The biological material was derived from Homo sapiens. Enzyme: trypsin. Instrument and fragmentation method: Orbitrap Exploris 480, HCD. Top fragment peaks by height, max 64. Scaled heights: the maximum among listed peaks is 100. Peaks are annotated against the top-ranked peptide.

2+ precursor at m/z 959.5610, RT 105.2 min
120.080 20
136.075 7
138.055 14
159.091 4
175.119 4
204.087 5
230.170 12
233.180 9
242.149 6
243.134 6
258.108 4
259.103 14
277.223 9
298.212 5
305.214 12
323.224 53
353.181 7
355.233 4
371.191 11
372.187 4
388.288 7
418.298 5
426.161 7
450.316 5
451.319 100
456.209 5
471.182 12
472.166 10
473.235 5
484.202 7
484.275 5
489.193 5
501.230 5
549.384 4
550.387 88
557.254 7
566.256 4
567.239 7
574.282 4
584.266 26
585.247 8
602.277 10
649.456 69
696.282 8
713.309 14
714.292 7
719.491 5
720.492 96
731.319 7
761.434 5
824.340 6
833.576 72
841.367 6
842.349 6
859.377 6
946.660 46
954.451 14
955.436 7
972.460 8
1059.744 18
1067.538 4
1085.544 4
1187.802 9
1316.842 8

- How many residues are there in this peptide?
  Its length is 15 residues.

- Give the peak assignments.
  242.149 [internal-QL]; 243.134 [internal-LE]; 258.108 [internal-EQ]; 259.103 [internal-SGN]; 298.212 [internal-LLA]; 305.214 [tag ion]; 353.181 [internal-LEQ-H2O]; 355.233 [internal-QLL]; 371.191 [internal-LEQ]; 372.187 [internal-SGNL]; 451.319 [y1]; 471.182 [b5-H2O]; 472.166 [b5-NH3]; 484.275 [internal-LEQL]; 489.193 [b5]; 550.387 [y2]; 574.282 [a6]; 584.266 [b6-H2O]; 585.247 [b6-NH3]; 602.277 [b6]; 649.456 [y3]; 713.309 [b7-H2O]; 714.292 [b7-NH3]; 720.492 [y4]; 731.319 [b7]; 833.576 [y5]; 841.367 [b8-H2O]; 842.349 [b8-NH3]; 859.377 [b8]; 946.660 [y6]; 954.451 [b9-H2O]; 955.436 [b9-NH3]; 972.460 [b9]; 1059.744 [y7]; 1067.538 [b10-H2O]; 1085.544 [b10]; 1187.802 [y8]; 1316.842 [y9]

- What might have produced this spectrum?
  - ETSGNLEQLLLAVVK(tmtpro) | 99%

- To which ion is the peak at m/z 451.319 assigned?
  m/z 451.319 is assigned as y1, that is, the last residue (K), charge 1+.

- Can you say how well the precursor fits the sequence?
  The mass error is -1.7 ppm, as the calculated m/z is 959.5626.

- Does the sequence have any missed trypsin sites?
  No site was missed.